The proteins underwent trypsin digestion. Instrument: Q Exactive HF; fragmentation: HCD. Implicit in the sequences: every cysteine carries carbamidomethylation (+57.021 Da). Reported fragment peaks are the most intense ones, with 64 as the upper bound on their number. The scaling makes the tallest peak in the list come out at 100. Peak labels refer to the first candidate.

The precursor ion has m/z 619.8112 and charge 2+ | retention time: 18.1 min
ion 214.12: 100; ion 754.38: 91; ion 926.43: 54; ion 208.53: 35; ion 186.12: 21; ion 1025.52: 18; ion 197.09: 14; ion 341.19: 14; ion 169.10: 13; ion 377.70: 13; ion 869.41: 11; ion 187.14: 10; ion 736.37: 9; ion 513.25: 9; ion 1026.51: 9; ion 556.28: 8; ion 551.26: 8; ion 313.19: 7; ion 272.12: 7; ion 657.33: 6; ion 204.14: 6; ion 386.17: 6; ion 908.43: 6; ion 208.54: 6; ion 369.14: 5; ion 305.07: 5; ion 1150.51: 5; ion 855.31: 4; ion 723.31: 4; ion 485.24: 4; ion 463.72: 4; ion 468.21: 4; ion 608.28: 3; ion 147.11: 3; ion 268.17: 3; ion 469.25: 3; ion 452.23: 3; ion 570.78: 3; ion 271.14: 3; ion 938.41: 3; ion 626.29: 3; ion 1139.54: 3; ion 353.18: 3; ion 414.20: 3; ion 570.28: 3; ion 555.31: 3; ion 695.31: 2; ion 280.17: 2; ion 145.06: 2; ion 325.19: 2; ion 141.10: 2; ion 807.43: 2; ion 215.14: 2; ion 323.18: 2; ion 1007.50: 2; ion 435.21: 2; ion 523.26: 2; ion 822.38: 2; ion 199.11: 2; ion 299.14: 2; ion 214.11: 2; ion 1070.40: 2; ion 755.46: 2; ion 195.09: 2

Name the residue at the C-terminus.
That is lysine (K).

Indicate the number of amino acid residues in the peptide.
12 residues long.

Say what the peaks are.
- 147.11: y1+ +K
- 204.14: y2+ +G
- 341.19: y3+ +H
- 469.25: y4+ +Q
- 556.28: y5+ +S
- 657.33: y6+ +T
- 754.38: y7+ +P
- 377.70: y7++
- 869.41: y8+ +D
- 435.21: y8++
- 926.43: y9+ +G
- 463.72: y9++
- 513.25: y10++ +V
- 1139.54: y11+ +N
- 570.28: y11++
- 214.12: b2+ +VN
- 313.19: b3+ +V
- 485.24: b5+ +GD
- 323.18: y3-H2O+
- 452.23: y4-NH3+
- 736.37: y7-H2O+
- 908.43: y9-H2O+
- 197.09: b2-NH3+
- 353.18: b4-NH3+
- 468.21: b5-NH3+
- 186.12: a2+
- 195.09: internal HG
- 199.11: internal PT
- 271.14: internal NVG
- 272.12: internal VGD
- 386.17: internal NVGD
- 414.20: internal PTSQ
- 551.26: internal PTSQH
- 608.28: internal PTSQHG
- 570.78: y11++ iso1

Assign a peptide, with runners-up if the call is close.
VNVGDPTSQHGK (0.99)

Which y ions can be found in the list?
y1, y2, y3, y4, y5, y6, y7, y8, y9, y10 and y11.

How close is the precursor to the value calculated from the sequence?
Error in ppm: +2.2 (calculated m/z 619.8098).

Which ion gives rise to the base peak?
The peak at m/z 214.12 comes from b2+, that is, the first 2 residues (VN), charge 1+.